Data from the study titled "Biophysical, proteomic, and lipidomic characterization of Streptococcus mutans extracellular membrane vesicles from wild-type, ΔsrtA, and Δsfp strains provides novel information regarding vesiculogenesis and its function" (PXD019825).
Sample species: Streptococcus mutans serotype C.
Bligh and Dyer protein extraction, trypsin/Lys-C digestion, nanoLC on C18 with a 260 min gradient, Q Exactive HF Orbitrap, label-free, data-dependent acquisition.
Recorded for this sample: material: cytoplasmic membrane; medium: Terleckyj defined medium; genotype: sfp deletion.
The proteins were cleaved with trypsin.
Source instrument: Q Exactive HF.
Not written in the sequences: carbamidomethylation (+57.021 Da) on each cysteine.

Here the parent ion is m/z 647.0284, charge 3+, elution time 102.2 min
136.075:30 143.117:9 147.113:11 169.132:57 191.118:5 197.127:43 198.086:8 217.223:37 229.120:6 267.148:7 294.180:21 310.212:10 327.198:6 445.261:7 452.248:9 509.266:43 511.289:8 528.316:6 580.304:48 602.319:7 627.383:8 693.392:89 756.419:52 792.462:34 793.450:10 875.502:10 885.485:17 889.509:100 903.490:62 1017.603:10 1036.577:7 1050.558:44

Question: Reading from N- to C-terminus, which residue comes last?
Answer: Lysine, written K.

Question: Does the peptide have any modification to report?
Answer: Negative.

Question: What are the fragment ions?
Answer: y1 +K 147.11, y2 +F 294.18, y4 +SA 452.25, y5 +G 509.27, y6 +A 580.30, y7 +L 693.39, y8 +V 792.46, y9 +P 889.51, y9++ 445.26, y10 +F 1036.58, b5 528.32, b6 +V 627.38, b7 +E 756.42, b8 +F 903.49, b9 +F 1050.56, b5-NH3 511.29, b8-H2O 885.49, internal PV-CO 169.13, internal PV 197.13, internal VE 229.12, internal PVL 310.21

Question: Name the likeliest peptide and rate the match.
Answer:
* KATINVEFFPVLAGSAFK (very strong, 99%)

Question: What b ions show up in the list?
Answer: b5, b6, b7, b8 and b9.

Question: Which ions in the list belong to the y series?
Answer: y1, y2, y4, y5, y6, y7, y8, y9 and y10.

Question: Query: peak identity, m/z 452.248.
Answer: The peak at m/z 452.248 comes from y4, that is, the last 4 residues (SAFK), charge 1+.